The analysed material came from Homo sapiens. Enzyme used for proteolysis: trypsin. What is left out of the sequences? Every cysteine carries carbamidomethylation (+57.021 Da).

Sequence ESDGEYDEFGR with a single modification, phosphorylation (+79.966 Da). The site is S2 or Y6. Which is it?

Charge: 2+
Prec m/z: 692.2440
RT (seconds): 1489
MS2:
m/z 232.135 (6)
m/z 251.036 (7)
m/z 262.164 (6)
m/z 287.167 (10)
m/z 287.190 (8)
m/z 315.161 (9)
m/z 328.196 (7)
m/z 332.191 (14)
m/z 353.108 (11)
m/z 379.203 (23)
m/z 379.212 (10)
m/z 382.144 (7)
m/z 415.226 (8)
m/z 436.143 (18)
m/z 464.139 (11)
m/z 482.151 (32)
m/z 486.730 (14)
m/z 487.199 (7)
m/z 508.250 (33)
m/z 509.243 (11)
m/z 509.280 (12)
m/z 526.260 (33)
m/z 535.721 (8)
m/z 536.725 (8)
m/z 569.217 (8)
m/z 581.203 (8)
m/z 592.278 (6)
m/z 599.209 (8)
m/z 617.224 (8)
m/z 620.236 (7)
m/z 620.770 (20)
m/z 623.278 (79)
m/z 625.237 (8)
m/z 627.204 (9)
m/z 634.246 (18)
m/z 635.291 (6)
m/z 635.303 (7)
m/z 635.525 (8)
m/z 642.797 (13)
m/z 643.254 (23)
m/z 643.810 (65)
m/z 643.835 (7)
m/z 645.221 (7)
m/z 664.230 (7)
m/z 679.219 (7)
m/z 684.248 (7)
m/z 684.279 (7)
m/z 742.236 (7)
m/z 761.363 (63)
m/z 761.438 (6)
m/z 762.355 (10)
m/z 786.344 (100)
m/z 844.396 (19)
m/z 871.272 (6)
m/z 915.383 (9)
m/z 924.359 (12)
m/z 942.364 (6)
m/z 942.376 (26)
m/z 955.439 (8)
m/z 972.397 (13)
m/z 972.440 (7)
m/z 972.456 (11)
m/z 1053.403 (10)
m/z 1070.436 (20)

The ions y6 at 786.344, y7 at 915.383 and y8 at 972.397 fit S2 and not Y6. Position of the modification: S2. Written out: ES(ph)DGEYDEFGR.

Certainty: 99%
Peak labels:
| m/z | ion |
|---|---|
| 379.212 | y3 |
| 508.250 | y4 |
| 623.278 | y5 |
| 643.254 | p-H3PO4^2 |
| 786.344 | y6 |
| 915.383 | y7 |
| 972.397 | y8 |